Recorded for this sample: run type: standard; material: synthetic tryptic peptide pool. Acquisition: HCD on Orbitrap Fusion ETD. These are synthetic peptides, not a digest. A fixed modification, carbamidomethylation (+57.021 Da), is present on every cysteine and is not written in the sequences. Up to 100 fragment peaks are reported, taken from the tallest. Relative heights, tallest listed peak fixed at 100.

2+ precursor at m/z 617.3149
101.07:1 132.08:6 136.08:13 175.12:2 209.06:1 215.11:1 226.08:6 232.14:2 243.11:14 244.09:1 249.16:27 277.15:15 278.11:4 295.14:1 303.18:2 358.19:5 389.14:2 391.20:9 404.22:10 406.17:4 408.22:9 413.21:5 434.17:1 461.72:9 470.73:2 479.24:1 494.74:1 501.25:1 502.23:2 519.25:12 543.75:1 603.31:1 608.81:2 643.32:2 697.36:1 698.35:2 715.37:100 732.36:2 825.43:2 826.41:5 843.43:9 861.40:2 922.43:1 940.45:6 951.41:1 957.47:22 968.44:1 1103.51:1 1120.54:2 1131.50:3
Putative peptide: LYNQPVDTAGR
Est. probability: 99%
Elemental formula: C53H84N16O18
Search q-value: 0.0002
Neutral mass: 1232.615 Da
Residues the ladder does not order: P5-V6
Assignments:
  715.37 b6
  249.16 a2
  957.47 y9
  277.15 b2
  243.11 internal-NQ
  136.08 immonium Y
  519.25 b4
  404.22 y4
  843.43 y8
  391.20 b3
  940.45 y9-17
  826.41 y8-17
  358.19 y7^2
  413.21 y8-18^2
  278.11 internal-YN
  406.17 internal-YNQ
  502.23 b4-17
  303.18 y3
  1120.54 y10
  175.12 y1
  232.14 y2
  698.35 b6-17
  608.81 p-17^2
  825.43 y8-18
  470.73 y9-17^2
  697.36 b6-18
  101.07 immonium Q
  479.24 y9^2
  1103.51 y10-17
  501.25 b4-18
  215.11 y2-17
Likely co-fragmented peptide: GADQEEDEALR, 2+, precursor 616.77. Ions: b3 244.09, y5 603.31, y6 732.36, y7 861.40